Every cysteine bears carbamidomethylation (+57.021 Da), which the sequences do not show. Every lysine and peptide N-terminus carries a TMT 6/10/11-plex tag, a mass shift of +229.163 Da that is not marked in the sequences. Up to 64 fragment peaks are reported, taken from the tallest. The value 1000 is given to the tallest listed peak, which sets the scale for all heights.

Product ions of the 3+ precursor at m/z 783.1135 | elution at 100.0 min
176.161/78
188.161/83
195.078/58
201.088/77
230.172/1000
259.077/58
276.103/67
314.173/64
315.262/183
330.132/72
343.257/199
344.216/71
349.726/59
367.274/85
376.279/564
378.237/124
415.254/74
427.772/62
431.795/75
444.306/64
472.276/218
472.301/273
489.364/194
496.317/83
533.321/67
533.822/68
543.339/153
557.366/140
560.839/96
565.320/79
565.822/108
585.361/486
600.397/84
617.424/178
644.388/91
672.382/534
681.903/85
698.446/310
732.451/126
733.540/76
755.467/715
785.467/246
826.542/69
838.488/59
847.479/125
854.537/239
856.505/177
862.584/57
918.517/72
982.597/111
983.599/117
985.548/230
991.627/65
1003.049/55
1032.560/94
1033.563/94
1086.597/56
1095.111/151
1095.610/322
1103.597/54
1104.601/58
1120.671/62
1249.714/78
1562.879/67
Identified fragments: 376.28 is y1 +K, 733.54 is y2 +K, 367.27 is y2(2+), 862.58 is y3 +E, 431.80 is y3(2+), 991.63 is y4 +E, 496.32 is y4(2+), 1120.67 is y5 +E, 560.84 is y5(2+), 1249.71 is y6 +E, 681.90 is y7(2+) +L, 1562.88 is y9 +AE, 838.49 is y10(2+) +I, 1003.05 is y13(2+) +EAE, 343.26 is b1 +I, 472.30 is b2 +E, 543.34 is b3 +A, 672.38 is b4 +E, 785.47 is b5 +I, 856.51 is b6 +A, 985.55 is b7 +E, 315.26 is a1, 444.31 is a2, 644.39 is a4, 314.17 is int. AEI, 330.13 is int. EAE, 230.17 is intact tag
Matches: {"IEAEIAELEEEEKK": "99%"}
Calculated mass: 2346.3139 Da; Error: +2.0 ppm; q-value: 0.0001; Protein match: Ribosome-binding ATPase YchF (ychF, B8G0J5); Precursor neutral mass: 2346.319 Da
Probably co-isolated: NAGLLGVQM(ox)LANADDQLK [z=3] - 415.25 is b2, 472.28 is b3, 489.36 is y2, 585.36 is b4, 617.42 is y3, 698.45 is b5, 732.45 is y4, 755.47 is b6, 847.48 is y5, 854.54 is b7, 918.52 is y6, 982.60 is b8, 1032.56 is y7, 1103.60 is y8

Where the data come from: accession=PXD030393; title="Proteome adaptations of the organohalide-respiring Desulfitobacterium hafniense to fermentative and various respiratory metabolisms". This one is from Desulfitobacterium hafniense DCB-2. Sample conditions: strain: DCB-2; material: cells; extract: OFF-Gel peptide fraction; fraction: 01. The digestion used trypsin. These are HCD spectra acquired on Orbitrap Fusion Lumos.